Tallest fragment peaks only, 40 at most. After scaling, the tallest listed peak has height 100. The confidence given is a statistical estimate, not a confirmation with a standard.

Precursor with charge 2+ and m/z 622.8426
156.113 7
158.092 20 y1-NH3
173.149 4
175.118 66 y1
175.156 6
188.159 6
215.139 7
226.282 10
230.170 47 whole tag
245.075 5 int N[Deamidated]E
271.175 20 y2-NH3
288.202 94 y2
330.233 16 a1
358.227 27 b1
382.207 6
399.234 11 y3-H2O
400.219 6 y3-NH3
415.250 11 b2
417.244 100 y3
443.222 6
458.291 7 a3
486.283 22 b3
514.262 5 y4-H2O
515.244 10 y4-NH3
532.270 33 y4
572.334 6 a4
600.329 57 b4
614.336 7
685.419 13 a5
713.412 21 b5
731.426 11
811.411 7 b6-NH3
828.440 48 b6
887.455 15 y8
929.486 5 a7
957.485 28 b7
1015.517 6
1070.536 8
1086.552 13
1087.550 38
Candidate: [TMT6plex]-QGANIN[Deamidated]EIR (99%)
Mods: a TMT 6/10/11-plex tag on the N-terminus and deamidation on N6 | Molecular formula: C49[13C]4H90N15[15N]O18 | Theoretical neutral mass: 1243.6724 Da | Bonds covered: 8 of 8 | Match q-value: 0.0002 | Protein match: Poly(rC)-binding protein 1 (PCBP1, Q15365) | Organism: Homo sapiens | Observed mass: 1243.671 Da | Residues whose order the peaks leave open: none

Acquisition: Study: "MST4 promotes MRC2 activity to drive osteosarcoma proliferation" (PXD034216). The sample under study is from Homo sapiens. Sample conditions: strain: SaOS-2; material: osteosarcoma cells; tmt mix: MST4 overexpression and empty vector control, three replicates each. Protein digestion was performed with trypsin. The peptide ions were fragmented by HCD; the mass spectrometer was Orbitrap Fusion.